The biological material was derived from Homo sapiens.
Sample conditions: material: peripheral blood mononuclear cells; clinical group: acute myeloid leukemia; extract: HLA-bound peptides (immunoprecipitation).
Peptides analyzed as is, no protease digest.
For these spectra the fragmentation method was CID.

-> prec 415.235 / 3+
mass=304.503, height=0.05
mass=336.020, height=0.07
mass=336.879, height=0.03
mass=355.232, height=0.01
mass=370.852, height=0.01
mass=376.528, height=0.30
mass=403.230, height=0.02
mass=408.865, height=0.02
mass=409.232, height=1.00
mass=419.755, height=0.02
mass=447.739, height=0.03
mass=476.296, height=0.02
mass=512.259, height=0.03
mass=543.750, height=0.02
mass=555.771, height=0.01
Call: EYIELHRKR
Certainty: strong, 90%
Calculated mass: 1242.6833 Da; Intensity explained: 64%; Backbone bonds with an ion: 3 of 8; Neutral mass: 1242.683 Da
Ions assigned:
mz,ion
355.232,y5^2+
409.232,precursor-H2O^3+
419.755,y6^2+
476.296,y7^2+